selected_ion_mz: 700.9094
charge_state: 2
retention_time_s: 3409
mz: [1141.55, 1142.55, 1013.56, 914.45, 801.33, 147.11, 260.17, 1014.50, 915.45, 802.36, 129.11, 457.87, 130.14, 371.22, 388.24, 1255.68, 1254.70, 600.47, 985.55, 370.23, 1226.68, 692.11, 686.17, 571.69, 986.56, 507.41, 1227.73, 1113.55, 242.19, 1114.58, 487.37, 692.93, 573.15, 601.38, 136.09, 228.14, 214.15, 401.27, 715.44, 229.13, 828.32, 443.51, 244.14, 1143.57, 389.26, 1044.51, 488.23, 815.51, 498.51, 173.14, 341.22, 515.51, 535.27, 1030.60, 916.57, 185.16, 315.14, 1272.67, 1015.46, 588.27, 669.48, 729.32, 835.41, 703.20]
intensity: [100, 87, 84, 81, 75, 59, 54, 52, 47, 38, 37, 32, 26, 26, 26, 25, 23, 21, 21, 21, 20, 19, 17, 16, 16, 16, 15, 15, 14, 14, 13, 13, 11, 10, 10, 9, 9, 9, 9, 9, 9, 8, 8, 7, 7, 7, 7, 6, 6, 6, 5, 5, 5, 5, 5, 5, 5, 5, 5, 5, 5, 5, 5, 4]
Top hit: VTRSEIDLVQIK
Confidence in the match: very high, 99%
Modifications: none
Chemical formula: C61H109N17O20
Calculated mass: 1399.8035 Da
Precursor mass error: +0.5 ppm
Backbone bonds with an ion: 8 of 11
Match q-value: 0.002
Termini: one end was not made by the enzyme
Residues whose order the peaks leave open: V1-R3, S4-E5
Matched peaks: 129.11: y1-H2O | 147.11: y1 | 173.14: a2 | 242.19: y2-H2O | 260.17: y2 | 370.23: y3-H2O | 371.22: y3-NH3 | 388.24: y3 | 389.26: y3 isotope | 401.27: b7++ | 457.87: b8++ | 487.37: y4 | 507.41: b9++ | 573.15: b5 | 600.47: y5 | 601.38: y5 isotope | 669.48: b6-NH3 | 692.11: prec-H2O++ | 715.44: y6 | 801.33: b7 | 802.36: b7 isotope | 914.45: b8 | 915.45: b8 isotope | 985.55: a9 | 1013.56: b9 | 1014.50: b9 isotope | 1044.51: y9 | 1141.55: b10 | 1142.55: b10 isotope | 1226.68: a11 | 1254.70: b11

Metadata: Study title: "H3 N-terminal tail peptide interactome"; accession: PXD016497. Derived from Xenopus laevis. Conditions of this sample: material: egg extract; extract: biotinylated H3.3 N-terminal tail peptide pull-down, streptavidin beads. The sample was digested using trypsin. MS/MS on Orbitrap Fusion, fragmentation by HCD. Fragments were measured at unit resolution, so match them within 0.5 m/z.